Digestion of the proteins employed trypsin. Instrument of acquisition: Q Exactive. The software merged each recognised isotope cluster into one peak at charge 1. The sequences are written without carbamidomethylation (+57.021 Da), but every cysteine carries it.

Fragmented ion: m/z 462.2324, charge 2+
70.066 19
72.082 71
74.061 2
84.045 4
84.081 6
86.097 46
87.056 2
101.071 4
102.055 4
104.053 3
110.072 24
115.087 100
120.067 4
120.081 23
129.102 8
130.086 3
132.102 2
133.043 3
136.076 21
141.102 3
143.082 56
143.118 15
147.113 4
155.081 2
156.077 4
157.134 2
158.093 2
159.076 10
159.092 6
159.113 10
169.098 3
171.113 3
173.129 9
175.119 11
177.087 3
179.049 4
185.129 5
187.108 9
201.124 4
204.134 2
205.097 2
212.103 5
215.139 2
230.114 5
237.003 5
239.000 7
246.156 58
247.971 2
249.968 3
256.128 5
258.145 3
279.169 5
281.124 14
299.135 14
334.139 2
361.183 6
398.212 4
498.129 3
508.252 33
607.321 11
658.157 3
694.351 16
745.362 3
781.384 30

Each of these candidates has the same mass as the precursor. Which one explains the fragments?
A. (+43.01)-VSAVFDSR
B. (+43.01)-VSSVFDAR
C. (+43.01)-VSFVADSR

B = (+43.01)-VSSVFDAR. The counts of b and y ions that match are 5 for A, 9 for B and 5 for C.

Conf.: highly likely, 90%
Fragment annotation:
175.119	y1
246.156	y2
361.183	y3
508.252	y4
607.321	y5
694.351	y6
781.384	y7
143.082	b1
230.114	b2
158.093	y1-NH3
212.103	b2-H2O
299.135	b3-H2O
115.087	a1
159.113	int SV-CO
169.098	int SV-H2O
187.108	int SV
334.139	int FDA
72.082	imm(V)
120.081	imm(F)